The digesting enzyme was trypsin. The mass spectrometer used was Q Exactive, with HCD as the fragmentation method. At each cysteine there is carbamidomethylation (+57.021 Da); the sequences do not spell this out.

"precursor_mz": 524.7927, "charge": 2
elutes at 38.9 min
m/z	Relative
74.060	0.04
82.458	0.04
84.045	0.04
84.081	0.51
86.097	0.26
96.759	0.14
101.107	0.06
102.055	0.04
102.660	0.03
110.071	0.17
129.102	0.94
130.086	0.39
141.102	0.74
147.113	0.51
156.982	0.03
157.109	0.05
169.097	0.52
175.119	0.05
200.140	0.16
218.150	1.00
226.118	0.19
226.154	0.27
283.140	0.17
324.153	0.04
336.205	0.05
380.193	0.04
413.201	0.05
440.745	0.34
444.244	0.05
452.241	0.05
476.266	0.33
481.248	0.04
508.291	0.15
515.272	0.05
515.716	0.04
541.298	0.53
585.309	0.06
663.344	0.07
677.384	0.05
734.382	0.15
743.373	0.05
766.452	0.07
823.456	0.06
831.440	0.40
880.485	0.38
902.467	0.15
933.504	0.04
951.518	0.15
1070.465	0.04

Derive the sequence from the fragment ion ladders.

The precursor ion (m/z 524.7927, charge 2+) has a neutral mass of 1047.571 Da.

y series (read from the C-terminus; start 19.018, water plus a proton):
y1 147.113: +128.095 = K
y2 218.150: +71.037 = A
y4 444.244: +226.094 = a gap that may be E + P (this step gives no order)
y5 541.298: +97.054 = P
y7 766.452: +225.154 = a gap that may be K + P (this step gives no order)
y8 823.456: +57.004 = G
y9 880.485: +57.029 = G
y10 951.518: +71.033 = A
Delta mass, final y ion to intact peptide (MH+): 97.06 = P

Stepping through the b ions from the N-terminus, beginning from a proton (1.007):
b2 169.097: +168.090 = a gap that may be A + P (this step gives no order)
b3 226.118: +57.021 = G
b4 283.140: +57.022 = G
b5 380.193: +97.053 = P
b6 508.291: +128.098 = K
b? 831.440: +323.149 = a gap that may be H + W (this step gives no order)
b? 902.467: +71.027 = A
The last b ion falls 128.10 short of MH+ minus water, which corresponds to K

These singly charged ions give only part of the sequence: PAGGPKP[226.094 Da]AK.

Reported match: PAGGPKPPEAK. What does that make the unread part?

PE weighs 226.095, for the gap of 226.094.
Peptide mass: 1047.571 Da (calculated).

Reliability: 99%
Interpreted peaks:
147.11: y1
218.15: y2
444.24: y4
541.30: y5
766.45: y7
823.46: y8
880.49: y9
440.75: y9^2+
951.52: y10
476.27: y10^2+
169.10: b2
226.12: b3
283.14: b4
380.19: b5
508.29: b6
831.44: b9
902.47: b10
129.10: y1-H2O
130.09: y1-NH3
200.14: y2-H2O
933.50: y10-H2O
141.10: a2
226.15: internal-PK
324.15: internal-PPE
84.05: Imm-E-H2O
84.08: Imm-K-NH3
101.11: Imm-K
102.06: Imm-E